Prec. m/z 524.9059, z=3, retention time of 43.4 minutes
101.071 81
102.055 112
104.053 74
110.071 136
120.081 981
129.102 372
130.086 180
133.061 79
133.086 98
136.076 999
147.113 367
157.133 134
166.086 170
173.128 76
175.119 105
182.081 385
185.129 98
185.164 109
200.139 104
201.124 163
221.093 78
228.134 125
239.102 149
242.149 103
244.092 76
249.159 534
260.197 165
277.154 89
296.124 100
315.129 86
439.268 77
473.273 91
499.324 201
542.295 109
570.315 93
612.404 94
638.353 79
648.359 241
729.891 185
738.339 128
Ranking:
1. DQALEMFSENNFK [0.90]
Backbone bonds with an ion: 4 of 12 | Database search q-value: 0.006
Assignments: imm Q = 101.071 | imm E = 102.055 | imm M = 104.053 | imm F = 120.081 | y1-H2O+ = 129.102 | y1-NH3+ = 130.086 | y1+ = 147.113 | b2+ = 244.092 | y2-NH3+ = 277.154 | b3+ = 315.129 | y6+ = 738.339

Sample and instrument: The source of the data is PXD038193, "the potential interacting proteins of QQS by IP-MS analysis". organism=Arabidopsis thaliana. Sample conditions: material: anthers; time: flower stage 12-15; genotype: wild type; extract: anti-FLAG immunoprecipitation. The proteins had been digested by trypsin. Fragmentation: HCD; instrument: LTQ.